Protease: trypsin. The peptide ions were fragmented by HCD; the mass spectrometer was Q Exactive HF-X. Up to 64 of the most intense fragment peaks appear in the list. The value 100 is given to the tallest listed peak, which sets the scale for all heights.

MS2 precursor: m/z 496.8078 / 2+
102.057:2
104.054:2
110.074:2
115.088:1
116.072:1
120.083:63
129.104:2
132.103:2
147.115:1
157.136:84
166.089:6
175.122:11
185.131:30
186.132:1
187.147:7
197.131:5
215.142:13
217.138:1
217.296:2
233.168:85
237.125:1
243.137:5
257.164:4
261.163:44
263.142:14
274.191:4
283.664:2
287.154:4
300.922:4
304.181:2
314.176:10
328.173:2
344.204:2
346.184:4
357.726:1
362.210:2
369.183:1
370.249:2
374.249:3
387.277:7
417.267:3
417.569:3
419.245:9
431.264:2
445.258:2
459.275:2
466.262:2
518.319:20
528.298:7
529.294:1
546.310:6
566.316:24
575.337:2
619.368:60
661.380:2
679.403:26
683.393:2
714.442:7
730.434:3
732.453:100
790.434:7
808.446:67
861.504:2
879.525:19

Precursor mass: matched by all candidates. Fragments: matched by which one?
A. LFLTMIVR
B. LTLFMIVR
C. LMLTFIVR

Option A.

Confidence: secure
Fragment ions: 732.45 is y6 | 233.17 is a2 | 120.08 is Imm-F | 619.37 is y5 | 261.16 is b2 | 518.32 is y4 | 879.53 is y7 | 215.14 is LT internal | 175.12 is y1 | 187.15 is LT-CO internal | 387.28 is y3 | 714.44 is y6-H2O | 197.13 is LT-H2O internal | 257.16 is y2-NH3 | 346.18 is LTM internal | 274.19 is y2 | 374.25 is b3 | 431.26 is y7-H2O^2+ | 328.17 is LTM-H2O internal | 370.25 is y3-NH3 | 104.05 is Imm-M | 362.21 is FLT internal | 344.20 is MIV internal | 357.73 is y6-H2O^2+